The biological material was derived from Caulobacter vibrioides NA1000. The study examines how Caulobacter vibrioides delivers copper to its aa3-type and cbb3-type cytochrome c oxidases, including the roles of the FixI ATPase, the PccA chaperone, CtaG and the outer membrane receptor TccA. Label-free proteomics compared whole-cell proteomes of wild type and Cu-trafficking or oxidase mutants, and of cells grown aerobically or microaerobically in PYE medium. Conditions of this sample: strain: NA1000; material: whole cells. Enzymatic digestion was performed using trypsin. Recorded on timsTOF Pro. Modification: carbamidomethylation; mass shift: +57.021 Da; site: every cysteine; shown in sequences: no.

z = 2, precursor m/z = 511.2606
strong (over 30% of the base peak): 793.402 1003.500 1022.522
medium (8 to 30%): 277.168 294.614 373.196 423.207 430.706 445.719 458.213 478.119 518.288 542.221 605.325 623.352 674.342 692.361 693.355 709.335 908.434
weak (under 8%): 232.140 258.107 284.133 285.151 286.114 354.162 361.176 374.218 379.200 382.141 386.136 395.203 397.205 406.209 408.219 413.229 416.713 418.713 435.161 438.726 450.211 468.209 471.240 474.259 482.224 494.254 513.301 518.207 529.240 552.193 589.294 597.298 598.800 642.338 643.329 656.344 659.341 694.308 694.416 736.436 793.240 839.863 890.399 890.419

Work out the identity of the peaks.
y4+ = 518.288 | y5+ +S = 605.325 | y6+ +S = 692.361 | y7+ +T = 793.402 | y7++ = 397.205 | y8+ +D = 908.434 | y6-H2O+ = 674.342 | y8-H2O+ = 890.419 | y8-H2O++ = 445.719

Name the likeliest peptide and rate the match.
LDTSSLETR (confidence 99%)

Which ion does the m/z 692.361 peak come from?
m/z 692.361 = y6+; the last 6 residues (SSLETR), charge 1+.

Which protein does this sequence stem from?
Acyl-CoA dehydrogenase (CCNA_02413, A0A0H3CC12), residues 134 to 142.

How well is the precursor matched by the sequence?
The calculated m/z is 511.2617, so the error is -2.1 ppm.

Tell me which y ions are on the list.
y4, y5, y6, y7 and y8.